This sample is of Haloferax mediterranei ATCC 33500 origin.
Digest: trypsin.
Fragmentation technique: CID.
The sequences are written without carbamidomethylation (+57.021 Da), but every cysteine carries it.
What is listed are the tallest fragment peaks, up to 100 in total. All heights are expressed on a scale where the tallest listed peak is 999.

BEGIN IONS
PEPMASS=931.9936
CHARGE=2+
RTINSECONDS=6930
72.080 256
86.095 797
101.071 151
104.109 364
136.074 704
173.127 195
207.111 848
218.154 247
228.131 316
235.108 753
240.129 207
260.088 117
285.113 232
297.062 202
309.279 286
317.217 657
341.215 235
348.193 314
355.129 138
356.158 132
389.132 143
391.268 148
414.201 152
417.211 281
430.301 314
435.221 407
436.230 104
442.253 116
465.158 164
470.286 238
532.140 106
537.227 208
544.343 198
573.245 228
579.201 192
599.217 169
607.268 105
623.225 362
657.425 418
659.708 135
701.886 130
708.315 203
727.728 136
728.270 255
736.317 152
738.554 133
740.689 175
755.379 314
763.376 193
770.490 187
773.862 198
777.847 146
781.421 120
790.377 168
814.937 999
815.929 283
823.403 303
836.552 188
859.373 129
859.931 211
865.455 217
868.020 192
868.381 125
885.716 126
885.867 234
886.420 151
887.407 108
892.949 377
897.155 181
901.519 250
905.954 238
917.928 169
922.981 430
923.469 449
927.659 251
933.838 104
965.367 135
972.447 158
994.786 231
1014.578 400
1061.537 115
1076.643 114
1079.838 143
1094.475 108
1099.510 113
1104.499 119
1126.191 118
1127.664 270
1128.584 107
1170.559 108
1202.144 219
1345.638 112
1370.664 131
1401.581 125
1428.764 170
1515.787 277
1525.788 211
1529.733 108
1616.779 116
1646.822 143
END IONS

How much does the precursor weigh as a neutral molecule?
1861.973 Da; that is (m/z − 1.00728) times 2.

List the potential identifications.
* YALSGDELDEILNIVAK - secure, 99%

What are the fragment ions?
72.080 = imm(V); 86.095 = imm(L/I); 136.074 = imm(Y); 207.111 = a2; 218.154 = y2; 228.131 = int. LN; 235.108 = b2; 260.088 = int. SGD; 317.217 = y3; 341.215 = int. ILN; 348.193 = b3; 389.132 = int. SGDE; 417.211 = b4-H2O; 430.301 = y4; 435.221 = b4; 544.343 = y5; 607.268 = b6; 657.425 = y6; 708.315 = a7; 736.317 = b7; 814.937 = y15++; 922.981 = precursor-H2O++; 923.469 = precursor-NH3++; 1014.578 = y9; 1127.664 = y10; 1428.764 = y13; 1515.787 = y14; 1529.733 = b14-NH3

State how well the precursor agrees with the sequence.
Computed m/z 931.9909, giving +2.9 ppm error.